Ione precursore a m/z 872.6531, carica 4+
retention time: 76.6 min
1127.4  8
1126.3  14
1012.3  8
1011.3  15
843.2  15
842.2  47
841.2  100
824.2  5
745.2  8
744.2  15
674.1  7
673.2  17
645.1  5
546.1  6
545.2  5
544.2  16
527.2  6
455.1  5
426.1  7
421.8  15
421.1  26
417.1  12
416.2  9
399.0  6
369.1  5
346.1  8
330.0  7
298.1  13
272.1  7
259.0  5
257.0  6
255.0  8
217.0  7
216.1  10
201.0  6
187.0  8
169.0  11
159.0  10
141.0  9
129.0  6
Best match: VSEEAESQQQWDTSKGEQVSQN[Deamidated]GLPAEQGSPR (35%)
Peak annotations:
mz,ion
841.2,y8
842.2,y8 13C
421.1,y8(2+)
673.2,y6
544.2,y5
1011.3,y10
744.2,y7
1126.3,y11
298.1,b3-H2O
417.1,a4
169.0,b2-H2O
159.0,imm W
416.2,y4
1127.4,y11 13C
745.2,y7 13C
1012.3,y10 13C
187.0,b2
255.0,y2-NH3
272.1,y2
674.1,y6 13C
527.2,y5-NH3
399.0,y4-NH3
545.2,y5 13C
824.2,y8-NH3
645.1,b6

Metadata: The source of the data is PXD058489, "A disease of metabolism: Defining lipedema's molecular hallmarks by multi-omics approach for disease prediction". Species: Homo sapiens. The sample: run type: fraction series; material: subcutaneous adipose tissue; fraction: gel slice 1. Proteins were proteolysed with trypsin. Acquired on Orbitrap Fusion Lumos. MS2 resolution: low (0.5 m/z tolerance).